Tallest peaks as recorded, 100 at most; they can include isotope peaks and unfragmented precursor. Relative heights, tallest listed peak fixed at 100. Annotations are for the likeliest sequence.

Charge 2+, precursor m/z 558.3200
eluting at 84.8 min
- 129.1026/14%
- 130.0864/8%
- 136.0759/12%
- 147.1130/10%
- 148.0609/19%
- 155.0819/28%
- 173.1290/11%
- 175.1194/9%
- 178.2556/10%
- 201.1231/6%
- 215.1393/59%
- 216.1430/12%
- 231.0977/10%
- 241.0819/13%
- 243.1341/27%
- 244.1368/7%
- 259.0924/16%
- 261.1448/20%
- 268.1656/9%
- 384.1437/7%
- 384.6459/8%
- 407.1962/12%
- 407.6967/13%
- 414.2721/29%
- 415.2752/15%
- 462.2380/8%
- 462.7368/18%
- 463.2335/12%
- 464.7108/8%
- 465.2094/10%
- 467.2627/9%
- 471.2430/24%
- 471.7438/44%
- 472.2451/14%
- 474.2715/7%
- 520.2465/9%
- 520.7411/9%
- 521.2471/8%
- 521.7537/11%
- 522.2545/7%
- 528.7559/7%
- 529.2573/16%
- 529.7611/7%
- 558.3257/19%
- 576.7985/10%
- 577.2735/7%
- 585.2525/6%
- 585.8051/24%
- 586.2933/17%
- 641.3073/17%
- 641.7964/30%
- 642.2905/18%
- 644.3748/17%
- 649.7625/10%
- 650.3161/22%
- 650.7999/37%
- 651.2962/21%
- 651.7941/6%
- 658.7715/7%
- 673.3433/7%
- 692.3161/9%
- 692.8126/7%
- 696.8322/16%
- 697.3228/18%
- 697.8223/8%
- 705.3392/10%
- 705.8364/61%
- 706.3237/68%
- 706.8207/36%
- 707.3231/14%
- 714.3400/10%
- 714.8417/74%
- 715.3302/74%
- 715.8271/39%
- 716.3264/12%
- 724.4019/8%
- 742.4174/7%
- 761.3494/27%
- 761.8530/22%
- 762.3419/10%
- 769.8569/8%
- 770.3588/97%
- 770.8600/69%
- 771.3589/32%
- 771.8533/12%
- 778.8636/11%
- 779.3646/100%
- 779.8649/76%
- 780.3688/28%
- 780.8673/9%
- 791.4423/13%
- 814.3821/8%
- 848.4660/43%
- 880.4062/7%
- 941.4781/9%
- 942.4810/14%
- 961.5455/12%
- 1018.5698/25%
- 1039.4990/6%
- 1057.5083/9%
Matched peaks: b2 155.0819, y1 175.1194, b3 268.1656, y4 474.2715, y6 644.3748, y7 791.4423, y8 848.4660, y9 961.5455, y10 1018.5698
Peptide candidates:
1. PGIGFGLGLER	high
PTMs: none
Elemental formula: C51H82N14O14
Mass error: +10.7 ppm
Matched intensity: 8%
Backbone bonds with an ion: 7 of 10
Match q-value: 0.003
Precursor neutral mass: 1114.625 Da
Peptide ends: one end was not made by the enzyme
Order not shown by the fragments: G6-L7, G8-E10

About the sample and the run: The biological source of the sample is Moorella thermoacetica ATCC 39073. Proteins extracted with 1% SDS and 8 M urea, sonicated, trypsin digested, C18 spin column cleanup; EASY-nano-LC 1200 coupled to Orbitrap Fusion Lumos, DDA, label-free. The sample: strain: ATCC 39073. Protein digestion was performed with trypsin. Peptides were fragmented with HCD and the spectra were recorded on Orbitrap Fusion Lumos.